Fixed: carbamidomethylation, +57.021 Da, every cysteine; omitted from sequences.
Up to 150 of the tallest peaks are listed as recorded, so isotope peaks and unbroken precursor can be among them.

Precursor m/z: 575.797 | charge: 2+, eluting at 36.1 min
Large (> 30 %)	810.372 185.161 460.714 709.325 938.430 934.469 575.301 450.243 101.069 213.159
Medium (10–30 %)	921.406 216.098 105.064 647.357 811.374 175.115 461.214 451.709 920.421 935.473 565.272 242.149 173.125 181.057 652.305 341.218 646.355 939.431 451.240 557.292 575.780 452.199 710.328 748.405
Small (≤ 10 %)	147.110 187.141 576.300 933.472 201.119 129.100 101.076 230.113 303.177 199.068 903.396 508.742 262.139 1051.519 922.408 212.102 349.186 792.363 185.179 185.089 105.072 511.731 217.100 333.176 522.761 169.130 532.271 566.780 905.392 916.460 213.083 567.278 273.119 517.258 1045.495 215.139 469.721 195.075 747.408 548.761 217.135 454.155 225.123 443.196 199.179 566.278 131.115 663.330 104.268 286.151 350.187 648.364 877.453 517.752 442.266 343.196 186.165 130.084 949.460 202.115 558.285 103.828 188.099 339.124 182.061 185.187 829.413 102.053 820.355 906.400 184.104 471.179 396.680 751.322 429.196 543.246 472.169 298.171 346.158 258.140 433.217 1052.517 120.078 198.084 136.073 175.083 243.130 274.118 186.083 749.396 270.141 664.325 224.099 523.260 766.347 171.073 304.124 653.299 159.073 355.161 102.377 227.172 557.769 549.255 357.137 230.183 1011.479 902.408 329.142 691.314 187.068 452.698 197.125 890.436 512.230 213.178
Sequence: VLQTGSDFQR (confidence 99%)
Mods: none | Chemical formula: C49H79N15O17 | Theoretical neutral mass: 1149.5778 Da | Bonds covered: 8 of 9 | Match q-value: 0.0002 | Order not shown by the fragments: Q9-R10
Ion assignments: 810.372 y7; 460.714 y8-18^2; 709.325 y6; 938.430 y8; 450.243 y3; 213.159 b2; 921.406 y8-17; 811.374 y7 13C; 461.214 y8-18^2 13C; 920.421 y8-18; 565.272 y4; 242.149 LQ internal; 652.305 y5; 341.218 b3; 939.431 y8 13C; 710.328 y6 13C; 230.113 QT internal; 303.177 y2; 1051.519 y9; 922.408 y8-17 13C; 212.102 QT-18 internal; 792.363 y7-18; 517.258 y9-18^2; 469.721 y8^2; 566.278 y4 13C; 286.151 y2-17; 517.752 y9-17^2; 442.266 b4; 343.196 LQT internal; 396.680 y7-18^2; 346.158 y6-18^2; 433.217 y3-17; 1052.517 y9 13C; 120.078 imm. F; 691.314 y6-18

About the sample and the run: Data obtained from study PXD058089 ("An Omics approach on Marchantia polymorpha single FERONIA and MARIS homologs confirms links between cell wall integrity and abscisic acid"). The sample originates from Marchantia polymorpha. Sample conditions: run type: fraction series; material: thallus with rhizoids; pooled conditions: Tak-1, Tak-2, Mpfer-1, Mpmri-1; extract: strong cation exchange fractionation; fraction: SCX fraction 5. enzyme=trypsin. MS instrument: Q Exactive Plus | fragmentation: HCD.